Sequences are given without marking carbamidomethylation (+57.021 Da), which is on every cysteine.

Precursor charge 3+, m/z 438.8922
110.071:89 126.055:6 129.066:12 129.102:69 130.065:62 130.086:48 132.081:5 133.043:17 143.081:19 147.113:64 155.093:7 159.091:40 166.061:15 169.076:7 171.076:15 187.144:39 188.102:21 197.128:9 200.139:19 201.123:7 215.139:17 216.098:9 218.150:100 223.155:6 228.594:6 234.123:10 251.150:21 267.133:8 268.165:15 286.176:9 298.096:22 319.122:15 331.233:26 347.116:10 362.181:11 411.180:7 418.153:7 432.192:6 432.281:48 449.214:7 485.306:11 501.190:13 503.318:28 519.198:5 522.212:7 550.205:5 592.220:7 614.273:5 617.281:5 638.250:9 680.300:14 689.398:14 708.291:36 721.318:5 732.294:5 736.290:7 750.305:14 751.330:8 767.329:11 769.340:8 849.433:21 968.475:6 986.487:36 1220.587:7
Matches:
- NTIHCWATIAK, high
Molecular formula: C58H91N17O16S
Bonds covered: 9 of 10
Taxon: Spodoptera frugiperda
Neutral mass: 1313.655 Da
Residues whose order the peaks leave open: N1-T2
Interpreted peaks: 110.071 is imm H, 129.102 is y1-H2O, 130.086 is y1-NH3, 133.043 is imm C(cam), 147.113 is y1, 159.091 is imm W, 187.144 is int(TI-CO), 188.102 is a2, 197.128 is int(TI-H2O), 200.139 is y2-H2O, 201.123 is y2-NH3, 215.139 is int(TI), 216.098 is b2, 218.150 is y2, 223.155 is int(IH-CO), 251.150 is int(IH), 268.165 is int(ATI-H2O), 286.176 is int(ATI), 298.096 is int(HC), 319.122 is int(CW-CO), 331.233 is y3, 347.116 is int(CW), 411.180 is int(IHC), 418.153 is int(CWA), 432.281 is y4, 449.214 is b4-NH3, 485.306 is y5-H2O, 503.318 is y5, 519.198 is int(CWAT), 689.398 is y6, 849.433 is y7, 968.475 is y8-H2O, 986.487 is y8

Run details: Organisms in this study: Spodoptera frugiperda and Trichoplusia ni. Experimental condition: strain: Sf21; material: cells; extract: tryptic peptides, high pH reversed-phase prefractionated; method: MaxQuant Andromeda peak list, HCD FTMS. The sample was digested using trypsin. Processing: isotope clusters collapsed and converted to charge 1; other peaks left as measured.